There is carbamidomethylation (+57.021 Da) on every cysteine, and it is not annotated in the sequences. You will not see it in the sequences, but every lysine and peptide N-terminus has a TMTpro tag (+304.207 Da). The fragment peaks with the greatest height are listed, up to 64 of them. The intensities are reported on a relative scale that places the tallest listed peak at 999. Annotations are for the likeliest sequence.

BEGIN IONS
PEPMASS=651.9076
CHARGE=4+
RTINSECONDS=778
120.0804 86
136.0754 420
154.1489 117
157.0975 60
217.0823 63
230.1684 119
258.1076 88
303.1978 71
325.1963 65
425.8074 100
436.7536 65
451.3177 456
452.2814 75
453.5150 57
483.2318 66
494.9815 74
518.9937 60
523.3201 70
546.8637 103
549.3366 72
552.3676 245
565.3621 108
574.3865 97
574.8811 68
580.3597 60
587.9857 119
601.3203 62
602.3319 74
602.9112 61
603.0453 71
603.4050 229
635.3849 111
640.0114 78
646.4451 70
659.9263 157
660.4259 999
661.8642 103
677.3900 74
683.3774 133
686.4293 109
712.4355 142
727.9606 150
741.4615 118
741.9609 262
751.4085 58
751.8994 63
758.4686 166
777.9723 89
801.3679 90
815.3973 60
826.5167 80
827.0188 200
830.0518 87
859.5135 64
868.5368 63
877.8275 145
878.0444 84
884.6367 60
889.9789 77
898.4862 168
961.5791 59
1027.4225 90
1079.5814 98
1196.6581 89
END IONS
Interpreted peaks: [(451.3177, "y1"), (552.3676, "y2"), (425.8074, "b2 2+"), (546.8637, "b4 2+"), (603.4050, "b5 2+"), (660.4259, "b6 2+"), (741.9609, "b7 2+"), (827.0188, "b9 2+"), (868.5368, "b10-H2O 2+"), (961.5791, "b12-H2O 2+"), (136.0754, "imm. Y")]
Rank 1: KLIELNYLGTVSLTK
Chance of being right: 99%
Error: -2.7 ppm | Intensity explained: 40% | Protein: Dehydrogenase/reductase SDR family member 7 (DHRS7, Q9Y394) | Residues: 157-171 | Organism: Homo sapiens | Precursor neutral mass: 2603.601 Da | Residues the ladder does not order: K1-L2, I3-E4, L8-G9, T10-L13

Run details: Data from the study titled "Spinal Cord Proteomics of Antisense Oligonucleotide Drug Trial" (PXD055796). Source organism: Homo sapiens. Experimental condition: run type: fraction series; material: spinal cord tissue; extract: high-pH reversed-phase peptide fraction; fraction: 49. Protease for the digest: trypsin. Setup: Orbitrap Astral, HCD.